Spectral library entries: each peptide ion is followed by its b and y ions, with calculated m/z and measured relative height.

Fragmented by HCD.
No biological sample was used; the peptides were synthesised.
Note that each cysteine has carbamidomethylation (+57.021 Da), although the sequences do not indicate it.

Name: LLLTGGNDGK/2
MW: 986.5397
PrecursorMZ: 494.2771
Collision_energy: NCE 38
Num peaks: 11
147.113 32 y1
204.134 29 y2
227.175 83 b2
319.161 19 y3
340.259 3 b3
433.204 10 y4
490.226 15 y5
547.247 69 y6
648.295 100 y7
761.379 79 y8
874.463 12 y9

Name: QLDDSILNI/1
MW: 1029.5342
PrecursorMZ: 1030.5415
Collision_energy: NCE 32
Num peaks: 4
242.150 100 b2
357.177 70 b3
472.204 67 b4
559.236 85 b5

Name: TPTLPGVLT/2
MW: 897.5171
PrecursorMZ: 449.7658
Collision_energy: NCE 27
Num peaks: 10
120.066 39 y1
199.108 100 b2
233.150 16 y2
300.155 25 b3
413.239 54 b4
486.292 3 y5
567.314 35 b6
666.382 88 b7
779.466 21 b8
797.477 17 y8

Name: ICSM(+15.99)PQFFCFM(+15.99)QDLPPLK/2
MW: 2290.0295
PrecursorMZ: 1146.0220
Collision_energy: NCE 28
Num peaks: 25
147.113 1 y1
274.122 14 b2
357.250 9 y3
361.154 15 b3
454.302 100 y4
508.189 31 b4
567.386 19 y5
682.413 5 y6
733.301 5 b6
810.472 5 y7
880.369 10 b7
892.431 53 y14 2+
957.507 5 y8
965.949 5 y15 2+
1009.465 7 y16 2+
1027.438 6 b8
1089.480 1 y17 2+
1104.576 9 y9
1187.468 1 b9
1264.606 18 y10
1411.675 19 y11
1558.743 8 y12
1609.631 1 b12
1783.855 11 y14
1837.742 1 b14

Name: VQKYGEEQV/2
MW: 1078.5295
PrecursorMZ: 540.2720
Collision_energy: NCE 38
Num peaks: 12
118.086 27 y1
228.134 100 b2
246.145 14 y2
356.229 6 b3
375.187 6 y3
519.293 13 b4
705.357 11 b6
724.315 5 y6
834.399 13 b7
852.410 43 y7
962.458 12 b8
980.468 6 y8

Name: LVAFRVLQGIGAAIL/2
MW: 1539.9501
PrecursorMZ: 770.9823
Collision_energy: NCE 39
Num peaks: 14
132.102 27 y1
213.160 54 b2
245.186 31 y2
284.197 32 b3
492.803 10 b9 2+
587.366 17 b5
686.435 13 b6
799.519 21 b7
927.577 29 b8
984.599 100 b9
1097.683 10 b10
1154.704 29 b11
1225.742 32 b12
1296.779 31 b13

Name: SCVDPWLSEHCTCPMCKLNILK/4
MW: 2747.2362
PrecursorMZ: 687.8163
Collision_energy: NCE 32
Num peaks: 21
147.113 34 y1
187.144 4 y3 2+
248.070 100 b2
260.197 23 y2
462.165 4 b4
487.324 15 y4
558.817 23 y9 2+
600.408 5 y5
730.682 6 y17 3+
763.033 96 y18 3+
769.372 15 y12 2+
801.376 22 y19 3+
834.398 6 y20 3+
837.901 23 y13 2+
888.534 15 y7
902.422 6 y14 2+
945.938 51 y15 2+
1002.480 59 y16 2+
1095.520 27 y17 2+
1116.627 32 y9
1144.046 21 y18 2+